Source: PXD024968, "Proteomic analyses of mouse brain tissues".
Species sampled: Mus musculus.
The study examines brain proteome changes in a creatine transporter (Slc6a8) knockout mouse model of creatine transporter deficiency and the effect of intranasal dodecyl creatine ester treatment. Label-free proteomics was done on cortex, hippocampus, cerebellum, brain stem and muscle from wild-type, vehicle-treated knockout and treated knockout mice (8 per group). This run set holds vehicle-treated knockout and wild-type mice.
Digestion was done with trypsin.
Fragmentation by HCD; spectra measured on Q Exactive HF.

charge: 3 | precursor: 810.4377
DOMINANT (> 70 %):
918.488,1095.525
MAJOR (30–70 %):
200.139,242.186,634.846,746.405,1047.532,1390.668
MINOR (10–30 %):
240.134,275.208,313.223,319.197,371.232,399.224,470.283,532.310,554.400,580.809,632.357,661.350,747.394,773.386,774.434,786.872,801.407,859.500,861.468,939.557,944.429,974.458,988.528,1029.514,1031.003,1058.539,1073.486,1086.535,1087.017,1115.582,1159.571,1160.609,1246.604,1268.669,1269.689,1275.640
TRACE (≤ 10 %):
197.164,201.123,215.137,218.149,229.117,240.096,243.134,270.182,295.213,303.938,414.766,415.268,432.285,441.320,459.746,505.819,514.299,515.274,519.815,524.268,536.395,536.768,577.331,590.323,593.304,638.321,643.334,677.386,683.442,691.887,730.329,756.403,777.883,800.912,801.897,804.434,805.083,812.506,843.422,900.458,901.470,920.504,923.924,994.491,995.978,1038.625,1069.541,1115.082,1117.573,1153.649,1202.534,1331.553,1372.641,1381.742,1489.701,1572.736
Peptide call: no confident match
Precursor neutral mass: 2428.291 Da